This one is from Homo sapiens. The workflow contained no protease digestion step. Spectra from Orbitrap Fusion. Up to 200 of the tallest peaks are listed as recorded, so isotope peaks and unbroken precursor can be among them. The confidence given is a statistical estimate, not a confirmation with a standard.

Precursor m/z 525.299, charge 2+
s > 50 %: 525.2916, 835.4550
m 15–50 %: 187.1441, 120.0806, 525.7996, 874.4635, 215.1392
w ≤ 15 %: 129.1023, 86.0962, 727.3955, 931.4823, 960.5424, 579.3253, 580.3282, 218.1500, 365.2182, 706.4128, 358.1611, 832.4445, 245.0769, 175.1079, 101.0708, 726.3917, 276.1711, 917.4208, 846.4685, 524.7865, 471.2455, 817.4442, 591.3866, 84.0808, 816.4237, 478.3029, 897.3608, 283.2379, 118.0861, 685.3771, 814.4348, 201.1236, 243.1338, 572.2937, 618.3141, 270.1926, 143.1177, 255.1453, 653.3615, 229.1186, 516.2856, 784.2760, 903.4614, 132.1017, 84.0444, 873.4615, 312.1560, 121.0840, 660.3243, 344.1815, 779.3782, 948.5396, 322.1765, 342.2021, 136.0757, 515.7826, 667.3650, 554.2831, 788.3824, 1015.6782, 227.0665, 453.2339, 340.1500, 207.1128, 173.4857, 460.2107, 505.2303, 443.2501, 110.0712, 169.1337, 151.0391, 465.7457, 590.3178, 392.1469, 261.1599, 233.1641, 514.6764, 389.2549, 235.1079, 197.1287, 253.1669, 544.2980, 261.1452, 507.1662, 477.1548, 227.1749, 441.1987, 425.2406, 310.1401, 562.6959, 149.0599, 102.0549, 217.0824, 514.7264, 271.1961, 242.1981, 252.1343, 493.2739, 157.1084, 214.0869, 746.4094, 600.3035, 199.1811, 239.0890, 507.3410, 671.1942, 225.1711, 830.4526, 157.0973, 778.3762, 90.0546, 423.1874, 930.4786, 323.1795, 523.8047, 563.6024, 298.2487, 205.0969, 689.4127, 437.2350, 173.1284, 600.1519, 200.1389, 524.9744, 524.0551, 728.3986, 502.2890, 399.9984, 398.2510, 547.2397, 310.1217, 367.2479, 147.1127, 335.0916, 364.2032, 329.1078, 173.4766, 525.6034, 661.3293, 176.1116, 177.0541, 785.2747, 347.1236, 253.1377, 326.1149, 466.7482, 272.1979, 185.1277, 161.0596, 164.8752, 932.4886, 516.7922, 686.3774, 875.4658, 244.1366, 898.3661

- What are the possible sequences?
  TIEDILFKA
Match confidence: 99%

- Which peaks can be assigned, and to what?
  84.0444 immonium E-H2O | 84.0808 immonium K-NH3 | 86.0962 immonium L/I | 90.0546 y1 | 102.0549 immonium E | 120.0806 immonium F | 121.0840 immonium F 13C | 187.1441 a2 | 197.1287 b2-H2O | 199.1811 int IL-CO | 200.1389 y2-H2O | 201.1236 y2-NH3 | 215.1392 b2 | 217.0824 int ED-CO | 218.1500 y2 | 227.0665 int ED-H2O | 227.1749 int IL | 229.1186 int DI | 233.1641 int LF-CO | 243.1338 int IE | 244.1366 int IE 13C | 245.0769 int ED | 261.1599 int LF | 276.1711 int FK | 340.1500 int IED-H2O | 342.2021 int DIL | 344.1815 b3 | 358.1611 int IED | 365.2182 y3 | 389.2549 int LFK | 441.1987 b4-H2O | 471.2455 int IEDI | 478.3029 y4 | 544.2980 a5 | 554.2831 b5-H2O | 572.2937 b5 | 591.3866 y5 | 667.3650 b6-H2O | 685.3771 b6 | 686.3774 b6 13C | 706.4128 y6 | 814.4348 b7-H2O | 817.4442 y7-H2O | 832.4445 b7 | 835.4550 y7 | 948.5396 y8 | 960.5424 b8
Further peaks fit a co-eluting peptide: RLPPDFFGV [z=2] - 118.0861 y1 | 175.1079 y2 | 270.1926 b2 | 322.1765 y3 | 367.2479 b3 | 579.3253 b5 | 726.3917 b6 | 778.3762 y7 | 873.4615 b7 | 930.4786 b8